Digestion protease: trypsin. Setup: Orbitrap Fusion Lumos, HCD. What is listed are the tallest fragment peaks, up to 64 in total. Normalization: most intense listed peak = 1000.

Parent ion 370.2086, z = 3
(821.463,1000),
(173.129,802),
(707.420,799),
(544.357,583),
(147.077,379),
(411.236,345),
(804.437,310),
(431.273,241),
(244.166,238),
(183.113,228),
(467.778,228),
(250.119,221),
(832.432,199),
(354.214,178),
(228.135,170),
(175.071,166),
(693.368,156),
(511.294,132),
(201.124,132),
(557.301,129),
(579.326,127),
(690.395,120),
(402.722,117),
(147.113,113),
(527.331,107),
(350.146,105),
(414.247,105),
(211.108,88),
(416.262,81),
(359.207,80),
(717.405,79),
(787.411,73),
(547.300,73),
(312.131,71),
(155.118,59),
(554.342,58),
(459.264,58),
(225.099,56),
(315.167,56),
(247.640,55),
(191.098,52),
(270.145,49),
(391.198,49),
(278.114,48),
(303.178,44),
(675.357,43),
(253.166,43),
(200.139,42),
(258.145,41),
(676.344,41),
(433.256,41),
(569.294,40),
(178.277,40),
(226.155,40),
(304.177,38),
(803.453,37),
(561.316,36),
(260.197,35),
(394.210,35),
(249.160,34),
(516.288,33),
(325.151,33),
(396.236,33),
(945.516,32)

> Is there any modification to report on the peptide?
No, none.

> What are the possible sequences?
  SSLNYLRQK | 0.99

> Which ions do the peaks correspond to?
821.46 -> y6, 173.13 -> int(SL-28), 707.42 -> y5, 544.36 -> y4, 147.08 -> a2, 411.24 -> y6^2, 804.44 -> y6-17, 431.27 -> y3, 183.11 -> int(SL-18), 467.78 -> y7^2, 250.12 -> int(NY-28), 354.21 -> y5^2, 228.14 -> int(LN), 175.07 -> b2, 511.29 -> y8^2, 201.12 -> int(SL), 690.40 -> y5-17, 402.72 -> y6-17^2, 147.11 -> y1, 527.33 -> y4-17, 414.25 -> y3-17, 547.30 -> int(NYLR), 459.26 -> y7-17^2, 315.17 -> int(SLN), 270.15 -> b3-18, 391.20 -> int(LNY), 278.11 -> int(NY), 200.14 -> int(LN-28), 258.15 -> y2-17, 433.26 -> int(YLR), 561.32 -> int(YLRQ)

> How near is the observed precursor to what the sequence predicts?
Against the calculated m/z of 370.2085, the error is +0.3 ppm.

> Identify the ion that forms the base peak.
The signal at m/z 821.463 corresponds to y6, namely the last 6 residues (NYLRQK), charge 1+.

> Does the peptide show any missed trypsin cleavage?
The enzyme failed to cut after R7, giving a count of 1.

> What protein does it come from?
Rho GTPase-activating protein SYDE2 (SYDE2, Q5VT97, Homo sapiens), residues 1047 to 1055.